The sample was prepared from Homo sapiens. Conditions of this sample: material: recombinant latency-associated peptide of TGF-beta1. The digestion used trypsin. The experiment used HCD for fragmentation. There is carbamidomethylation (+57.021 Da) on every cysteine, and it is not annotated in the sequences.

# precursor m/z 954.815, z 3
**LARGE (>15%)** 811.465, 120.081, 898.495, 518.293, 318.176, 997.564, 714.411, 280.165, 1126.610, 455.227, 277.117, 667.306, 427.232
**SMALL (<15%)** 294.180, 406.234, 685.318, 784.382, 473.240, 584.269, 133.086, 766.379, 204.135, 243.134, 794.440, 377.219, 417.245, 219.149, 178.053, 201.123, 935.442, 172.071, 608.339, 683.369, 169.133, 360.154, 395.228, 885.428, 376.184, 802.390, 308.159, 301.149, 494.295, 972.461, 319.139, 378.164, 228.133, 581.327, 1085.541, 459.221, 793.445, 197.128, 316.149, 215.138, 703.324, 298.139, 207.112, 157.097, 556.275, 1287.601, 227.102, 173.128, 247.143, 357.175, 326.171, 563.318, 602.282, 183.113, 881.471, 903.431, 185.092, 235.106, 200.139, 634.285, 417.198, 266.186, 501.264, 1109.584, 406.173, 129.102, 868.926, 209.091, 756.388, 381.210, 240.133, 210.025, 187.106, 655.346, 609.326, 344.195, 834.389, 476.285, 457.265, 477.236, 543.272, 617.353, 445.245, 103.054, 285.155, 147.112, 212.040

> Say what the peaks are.
147.11: y(1); 204.14: y(2); 318.18: y(3); 417.25: y(4); 518.29: y(5); 617.35: y(6); 714.41: y(7); 811.47: y(8); 406.23: y(8)++; 898.50: y(9); 997.56: y(10); 1126.61: y(11); 227.10: b(2); 703.32: b(6); 802.39: b(7); 903.43: b(8); 129.10: y(1)-H2O; 187.11: y(2)-NH3; 301.15: y(3)-NH3; 501.26: y(5)-NH3; 793.45: y(8)-H2O; 794.44: y(8)-NH3; 881.47: y(9)-NH3; 1109.58: y(11)-NH3; 209.09: b(2)-H2O; 685.32: b(6)-H2O; 784.38: b(7)-H2O; 885.43: b(8)-H2O; 972.46: b(9)-H2O; 1085.54: b(10)-H2O; 1287.60: b(12)-H2O; 157.10: int SP-CO; 169.13: int PV-CO; 172.07: int GN; 173.13: int VT-CO; 183.11: int VT-H2O; 185.09: int SP; 197.13: int PV; 200.14: int NL-CO; 201.12: int VT; 207.11: int SF-CO; 215.14: int LE-CO; 228.13: int NL; 235.11: int SF; 243.13: int LE; 277.12: int FE; 285.16: int GNL; 294.18: int PPV; 298.14: int ESV-H2O; 316.15: int ESV; 319.14: int FGN; 357.18: int NLE; 381.21: int VSPP; 395.23: int PPVT; 406.17: int SFGN; 417.20: int ESVT; 477.24: int LFES; 494.30: int PPVTV; 608.34: int PPVTVN; 120.08: immonium F

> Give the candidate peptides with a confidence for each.
EPLFESVTSLDSFGNLEVSPPVTVNGK - almost certain

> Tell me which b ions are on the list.
b2, b6, b7 and b8.

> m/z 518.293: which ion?
m/z: 518.293 | Ion: y(5) | Description: the last 5 residues (TVNGK), charge 1+